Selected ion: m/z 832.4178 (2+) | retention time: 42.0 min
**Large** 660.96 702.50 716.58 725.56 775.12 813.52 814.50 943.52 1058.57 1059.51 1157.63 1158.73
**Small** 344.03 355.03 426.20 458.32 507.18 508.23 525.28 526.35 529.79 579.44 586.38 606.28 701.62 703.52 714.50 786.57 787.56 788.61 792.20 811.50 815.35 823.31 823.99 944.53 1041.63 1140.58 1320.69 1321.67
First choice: DVEYVDDNKQGIIR
Estimated probability: 99%
Other possibilities: -
Calculated monoisotopic mass: 1662.8213 Da; Bonds covered: 9 of 13; Residues whose order the peaks leave open: D7-N8, G11-R14
Annotated peaks: 344.03 b3+; 458.32 y4+; 507.18 b4+; 508.23 b4+ isotope; 529.79 y9++; 579.44 y10++; 586.38 y5+; 606.28 b5+; 660.96 y11++; 714.50 y6+; 716.58 y12-H2O++; 725.56 y12++; 775.12 y13++; 811.50 y7-NH3+; 823.31 precursor-H2O++; 943.52 y8+; 944.53 y8+ isotope; 1041.63 y9-NH3+; 1058.57 y9+; 1059.51 y9+ isotope; 1140.58 y10-NH3+; 1157.63 y10+; 1158.73 y10+ isotope; 1320.69 y11+; 1321.67 y11+ isotope

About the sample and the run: Digestion was done with trypsin. Fragmentation was carried out by CID, with LTQ Orbitrap Velos as the instrument. The fragment scans are low resolution (about ±0.5 m/z).